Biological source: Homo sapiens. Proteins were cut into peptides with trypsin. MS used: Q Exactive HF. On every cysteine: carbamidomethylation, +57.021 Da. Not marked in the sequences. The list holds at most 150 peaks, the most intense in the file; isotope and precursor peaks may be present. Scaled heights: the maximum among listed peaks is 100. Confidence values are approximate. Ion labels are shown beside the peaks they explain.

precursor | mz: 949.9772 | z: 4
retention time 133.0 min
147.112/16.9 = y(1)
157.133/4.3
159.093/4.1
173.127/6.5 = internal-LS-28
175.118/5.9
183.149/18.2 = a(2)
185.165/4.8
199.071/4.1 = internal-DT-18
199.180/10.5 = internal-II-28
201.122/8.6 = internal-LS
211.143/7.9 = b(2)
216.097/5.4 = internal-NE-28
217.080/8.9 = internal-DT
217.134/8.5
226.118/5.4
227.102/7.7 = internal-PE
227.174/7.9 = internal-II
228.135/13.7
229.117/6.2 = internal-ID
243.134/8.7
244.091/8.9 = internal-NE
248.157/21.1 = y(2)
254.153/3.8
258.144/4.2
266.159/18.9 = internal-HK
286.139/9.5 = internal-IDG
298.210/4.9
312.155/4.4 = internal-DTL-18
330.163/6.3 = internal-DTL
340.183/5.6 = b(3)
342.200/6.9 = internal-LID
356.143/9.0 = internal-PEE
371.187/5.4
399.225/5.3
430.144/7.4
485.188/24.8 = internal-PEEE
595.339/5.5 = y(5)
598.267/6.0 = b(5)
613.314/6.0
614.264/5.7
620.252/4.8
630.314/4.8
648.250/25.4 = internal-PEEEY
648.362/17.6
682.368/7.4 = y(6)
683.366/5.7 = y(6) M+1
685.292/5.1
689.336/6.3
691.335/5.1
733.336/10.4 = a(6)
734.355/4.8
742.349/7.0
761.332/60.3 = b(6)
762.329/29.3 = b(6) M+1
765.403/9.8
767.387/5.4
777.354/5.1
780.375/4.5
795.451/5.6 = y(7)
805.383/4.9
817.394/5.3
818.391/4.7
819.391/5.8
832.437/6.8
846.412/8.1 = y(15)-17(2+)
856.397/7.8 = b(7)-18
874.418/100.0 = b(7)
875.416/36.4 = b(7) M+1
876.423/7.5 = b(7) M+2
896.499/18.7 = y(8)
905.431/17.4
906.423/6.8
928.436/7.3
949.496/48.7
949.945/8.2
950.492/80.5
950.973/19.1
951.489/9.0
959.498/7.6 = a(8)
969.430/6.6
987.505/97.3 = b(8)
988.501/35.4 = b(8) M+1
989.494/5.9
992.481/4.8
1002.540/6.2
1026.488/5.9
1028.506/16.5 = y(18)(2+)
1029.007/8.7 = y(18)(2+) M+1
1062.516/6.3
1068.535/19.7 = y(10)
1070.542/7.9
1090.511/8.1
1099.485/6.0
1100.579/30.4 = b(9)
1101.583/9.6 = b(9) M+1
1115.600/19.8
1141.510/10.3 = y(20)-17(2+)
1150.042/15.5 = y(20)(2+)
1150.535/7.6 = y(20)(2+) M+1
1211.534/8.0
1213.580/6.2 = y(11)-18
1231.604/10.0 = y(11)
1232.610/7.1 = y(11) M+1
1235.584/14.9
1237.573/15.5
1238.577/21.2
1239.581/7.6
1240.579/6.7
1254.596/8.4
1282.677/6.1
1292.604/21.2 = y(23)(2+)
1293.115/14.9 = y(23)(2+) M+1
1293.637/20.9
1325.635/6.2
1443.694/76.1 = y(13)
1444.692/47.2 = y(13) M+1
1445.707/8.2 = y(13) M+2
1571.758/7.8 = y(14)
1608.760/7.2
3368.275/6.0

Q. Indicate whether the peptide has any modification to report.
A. No modifications to list.

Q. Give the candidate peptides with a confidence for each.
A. IPEEEYIILIDGLNEAEFHKPDYGDTLSSFITK - 99%

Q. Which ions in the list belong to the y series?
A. y1, y2, y5, y6, y7, y8, y10, y11, y13, y14, y18, y20 and y23.

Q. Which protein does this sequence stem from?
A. Protein TANC1 (TANC1, Q9C0D5), residues 582 to 614.

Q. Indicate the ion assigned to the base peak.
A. m/z 874.418 is due to b(7), that is, the first 7 residues (IPEEEYI), charge 1+.